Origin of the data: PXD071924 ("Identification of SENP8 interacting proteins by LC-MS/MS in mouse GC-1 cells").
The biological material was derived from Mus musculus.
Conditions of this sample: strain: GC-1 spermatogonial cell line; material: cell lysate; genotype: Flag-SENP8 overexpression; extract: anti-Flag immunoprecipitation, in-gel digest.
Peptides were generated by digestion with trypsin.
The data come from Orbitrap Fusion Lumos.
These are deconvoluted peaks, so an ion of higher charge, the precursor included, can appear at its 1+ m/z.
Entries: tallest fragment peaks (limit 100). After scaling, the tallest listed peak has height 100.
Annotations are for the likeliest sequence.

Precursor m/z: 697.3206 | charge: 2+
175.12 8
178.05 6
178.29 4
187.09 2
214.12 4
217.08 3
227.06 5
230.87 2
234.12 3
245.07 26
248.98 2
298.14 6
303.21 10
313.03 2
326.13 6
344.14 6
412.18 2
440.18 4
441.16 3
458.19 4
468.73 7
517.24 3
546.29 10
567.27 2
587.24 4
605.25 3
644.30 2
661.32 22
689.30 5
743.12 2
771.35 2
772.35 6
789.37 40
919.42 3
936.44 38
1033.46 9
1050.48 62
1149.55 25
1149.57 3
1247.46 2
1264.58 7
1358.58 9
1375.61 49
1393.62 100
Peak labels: [(175.12, "y1"), (303.21, "y2"), (546.29, "y4"), (661.32, "y5"), (789.37, "y6"), (936.44, "y7"), (468.73, "y7²⁺"), (1050.48, "y8"), (1149.55, "y9"), (1264.58, "y10"), (245.07, "b2"), (344.14, "b3"), (458.19, "b4"), (605.25, "b5"), (772.35, "y6-NH3"), (919.42, "y7-NH3"), (1033.46, "y8-NH3"), (517.24, "y8-NH3²⁺"), (227.06, "b2-H2O"), (326.13, "b3-H2O"), (440.18, "b4-H2O"), (441.16, "b4-NH3"), (587.24, "b5-H2O"), (217.08, "a2"), (1393.62, "prec"), (214.12, "internal VN")]
Sequence: EDVNFQDNEKR - 0.99
Mods: none
Formula: C57H88N18O23
Intensity explained: 80%
Protein match: Serine/threonine-protein phosphatase 6 regulatory ankyrin repeat subunit A (Ankrd28, Q505D1)
Protein positions: 32-42
Precursor neutral mass: 1392.627 Da